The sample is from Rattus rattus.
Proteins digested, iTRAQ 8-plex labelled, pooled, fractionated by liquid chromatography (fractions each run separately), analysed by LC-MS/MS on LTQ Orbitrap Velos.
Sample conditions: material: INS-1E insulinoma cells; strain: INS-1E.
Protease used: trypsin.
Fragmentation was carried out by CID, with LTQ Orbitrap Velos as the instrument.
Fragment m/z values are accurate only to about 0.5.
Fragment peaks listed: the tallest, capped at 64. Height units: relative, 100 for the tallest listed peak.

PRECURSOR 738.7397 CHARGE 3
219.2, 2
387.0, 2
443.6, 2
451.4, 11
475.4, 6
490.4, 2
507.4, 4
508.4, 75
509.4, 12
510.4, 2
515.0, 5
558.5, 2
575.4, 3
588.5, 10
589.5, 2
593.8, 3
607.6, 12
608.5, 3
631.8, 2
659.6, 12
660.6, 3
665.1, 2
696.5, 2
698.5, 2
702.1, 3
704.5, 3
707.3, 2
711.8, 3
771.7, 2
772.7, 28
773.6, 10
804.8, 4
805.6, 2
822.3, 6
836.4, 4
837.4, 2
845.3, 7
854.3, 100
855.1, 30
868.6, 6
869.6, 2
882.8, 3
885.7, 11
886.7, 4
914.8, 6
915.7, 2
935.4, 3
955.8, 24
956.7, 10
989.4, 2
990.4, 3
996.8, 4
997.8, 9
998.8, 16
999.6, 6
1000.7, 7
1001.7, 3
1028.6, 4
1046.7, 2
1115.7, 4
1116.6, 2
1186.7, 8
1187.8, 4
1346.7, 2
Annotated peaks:
| m/z | ion |
|---|---|
| 451.4 | y1 +K(itraq8) |
| 508.4 | y2 +G |
| 607.6 | y3 +V |
| 868.6 | y5 +M(ox)N |
| 1028.6 | y6 +C(cam) |
| 515.0 | y6++ |
| 475.4 | b2 +(itraq8)-GI |
| 588.5 | b3 +I |
| 659.6 | b4 +A |
| 772.7 | b5 +I |
| 885.7 | b6 +L |
| 1000.7 | b7 +D |
| 1115.7 | b8 +D |
| 558.5 | b8++ |
| 1186.7 | b9 +A |
| 1346.7 | b10 +C(cam) |
| 854.3 | b13++ +M(ox)NV |
| 490.4 | y2-H2O |
| 704.5 | y4-NH3 |
| 509.4 | y2 13C |
| 608.5 | y3 13C |
| 660.6 | b4 13C |
| 773.6 | b5 13C |
| 869.6 | y5 13C |
| 886.7 | b6 13C |
| 1001.7 | b7 13C |
| 1116.6 | b8 13C |
| 1187.8 | b9 13C |
Match: (itraq8)-GIIAILDDAC(cam)M(ox)NVGK(itraq8) (prob. 99%)
Calculated mass: 2213.2009 Da; Precursor mass error: -1.7 ppm; Explained intensity: 66%; Backbone bonds with an ion: 12 of 14; Precursor neutral mass: 2213.197 Da